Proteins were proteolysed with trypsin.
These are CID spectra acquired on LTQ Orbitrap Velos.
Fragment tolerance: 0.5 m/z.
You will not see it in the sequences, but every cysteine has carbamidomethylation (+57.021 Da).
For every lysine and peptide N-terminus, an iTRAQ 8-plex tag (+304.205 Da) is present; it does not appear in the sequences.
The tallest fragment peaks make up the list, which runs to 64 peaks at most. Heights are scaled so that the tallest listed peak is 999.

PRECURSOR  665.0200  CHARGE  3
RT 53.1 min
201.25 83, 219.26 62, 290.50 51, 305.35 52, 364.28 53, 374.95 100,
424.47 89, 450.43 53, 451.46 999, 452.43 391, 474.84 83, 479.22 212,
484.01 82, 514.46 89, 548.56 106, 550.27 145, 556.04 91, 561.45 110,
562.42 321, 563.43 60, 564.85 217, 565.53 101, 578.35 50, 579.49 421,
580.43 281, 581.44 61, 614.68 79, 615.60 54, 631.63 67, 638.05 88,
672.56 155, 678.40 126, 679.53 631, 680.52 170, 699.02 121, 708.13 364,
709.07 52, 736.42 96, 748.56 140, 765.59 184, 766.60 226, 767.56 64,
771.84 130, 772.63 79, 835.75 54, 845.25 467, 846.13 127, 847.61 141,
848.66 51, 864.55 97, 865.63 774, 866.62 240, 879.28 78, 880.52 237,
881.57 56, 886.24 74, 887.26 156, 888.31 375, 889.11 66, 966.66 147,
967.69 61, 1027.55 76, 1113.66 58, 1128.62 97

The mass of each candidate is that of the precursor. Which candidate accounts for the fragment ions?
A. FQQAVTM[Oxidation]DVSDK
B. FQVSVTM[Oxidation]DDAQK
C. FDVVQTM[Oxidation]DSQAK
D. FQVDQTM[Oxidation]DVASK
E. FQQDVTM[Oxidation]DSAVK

B (FQVSVTM[Oxidation]DDAQK). Matched b and y ions per candidate: 5 for A, 18 for B, 5 for C, 7 for D and 6 for E.

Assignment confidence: high, 99%
Explained peaks: 290.50 [y2++] | 451.46 [y1] | 474.84 [b6-H2O++] | 484.01 [b6++] | 514.46 [y6++] | 548.56 [b7-H2O++] | 556.04 [y7-H2O++] | 561.45 [y2-H2O] | 562.42 [b2-H2O or y2-NH3] | 564.85 [y7++] | 579.49 [y2] | 672.56 [b9++] | 679.53 [b3] | 680.52 [b3 M+1] | 708.13 [b10++] | 748.56 [b4-H2O or y4-NH3] | 765.59 [y4] | 766.60 [b4] | 767.56 [b4 M+1] | 771.84 [y11++ or b11++] | 847.61 [b5-H2O] | 865.63 [b5] | 866.62 [b5 M+1] | 880.52 [y5] | 881.57 [y5 M+1] | 966.66 [b6] | 967.69 [b6 M+1] | 1027.55 [y6] | 1113.66 [b7] | 1128.62 [y7]